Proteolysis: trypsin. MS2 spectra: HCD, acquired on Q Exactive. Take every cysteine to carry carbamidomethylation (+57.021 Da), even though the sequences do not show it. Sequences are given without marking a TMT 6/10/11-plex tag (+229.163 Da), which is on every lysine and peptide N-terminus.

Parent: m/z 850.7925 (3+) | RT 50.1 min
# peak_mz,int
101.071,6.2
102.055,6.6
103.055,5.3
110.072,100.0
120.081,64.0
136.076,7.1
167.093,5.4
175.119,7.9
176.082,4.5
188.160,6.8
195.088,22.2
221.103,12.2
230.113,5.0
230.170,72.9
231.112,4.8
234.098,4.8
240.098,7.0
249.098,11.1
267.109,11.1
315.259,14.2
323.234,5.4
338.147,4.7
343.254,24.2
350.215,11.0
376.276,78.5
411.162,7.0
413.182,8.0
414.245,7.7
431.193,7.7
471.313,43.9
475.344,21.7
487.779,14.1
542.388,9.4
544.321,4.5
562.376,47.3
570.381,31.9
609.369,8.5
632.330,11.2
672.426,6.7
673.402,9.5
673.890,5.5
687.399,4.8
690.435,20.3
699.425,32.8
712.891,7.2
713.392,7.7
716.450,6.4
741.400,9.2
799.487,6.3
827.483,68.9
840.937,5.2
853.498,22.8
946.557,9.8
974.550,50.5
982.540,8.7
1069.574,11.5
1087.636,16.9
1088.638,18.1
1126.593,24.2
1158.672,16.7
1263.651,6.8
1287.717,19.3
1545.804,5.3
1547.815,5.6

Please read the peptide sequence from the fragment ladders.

For precursor m/z 850.7925 and charge 3+: neutral mass 2549.356 Da.

y ladder from the C-terminus, baseline water + proton = 19.018:
y1 376.276: +357.258 = K(+229.16)
y2 475.344: +99.068 = V
y3 562.376: +87.032 = S
y4 690.435: +128.059 = Q
y5 853.498: +163.063 = Y
y6 982.540: +129.042 = E
y7 1069.574: +87.034 = S
y8 1126.593: +57.019 = G
y9 1263.651: +137.058 = H
Last y ion to whole peptide (MH+): 1286.71 = a gap that this step does not resolve

From the N-terminus, the b series, with one proton (1.007) as its origin:
b1 343.254: +342.247 = L/I with the terminal +229.16
b2 471.313: +128.059 = Q
b3 570.381: +99.068 = V
b4 699.425: +129.044 = E
b5 827.483: +128.058 = Q
b6 974.550: +147.067 = F
b7 1087.636: +113.086 = L/I
b8 1158.672: +71.036 = A
b9 1287.717: +129.045 = E

Peptide match LQVEQFLAEHGSEYQSVK; calc. mass 2549.353 Da. The ladders do not distinguish L from I.

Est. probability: 0.99
What each peak is:
mz,ion
110.072,immonium H
376.276,y1
230.170,cleaved tag
827.483,b5
120.081,immonium F
974.550,b6
562.376,y3
471.313,b2
699.425,b4
570.381,b3
1126.593,y8
343.254,b1
853.498,y5
195.088,HG internal
475.344,y2
690.435,y4
1287.717,b9
1088.638,b7 13C
1087.636,b7
1158.672,b8
315.259,a1
1069.574,y7
632.330,y9++
267.109,EH internal
249.098,EH-H2O internal
946.557,a6
673.402,y4-NH3
542.388,a3
741.400,b11++
982.540,y6
713.392,b10++ 13C
712.891,b10++
136.076,immonium Y
411.162,EHGS internal
1263.651,y9
672.426,y4-H2O
102.055,immonium E
799.487,a5
101.071,immonium Q
167.093,HG-CO internal
338.147,AEH internal